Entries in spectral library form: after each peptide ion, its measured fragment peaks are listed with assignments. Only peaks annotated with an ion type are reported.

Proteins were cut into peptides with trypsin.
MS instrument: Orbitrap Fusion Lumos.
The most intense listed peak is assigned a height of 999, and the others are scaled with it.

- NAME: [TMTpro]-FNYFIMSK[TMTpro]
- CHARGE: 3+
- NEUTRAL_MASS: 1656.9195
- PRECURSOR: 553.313
m/z	интенсивность	отнесение
120.081	541	Imm-F
136.075	277	Imm-Y
217.136	38	internal IM-CO
245.131	12	internal IM
305.215	61	intact tag
335.198	16	y(3)++
424.289	24	a(1)
451.320	267	y(1)
452.283	147	b(1)
520.341	20	y(2)-H2O
538.352	694	y(2)
566.326	765	b(2)
651.385	44	y(3)-H2O
669.392	463	y(3)
701.393	294	a(3)
729.389	999	b(3)
764.466	15	y(4)-H2O
782.476	119	y(4)
848.462	152	a(4)
859.432	11	b(4)-NH3
876.457	494	b(4)
961.549	16	a(5)
989.540	69	b(5)
Probability: 99%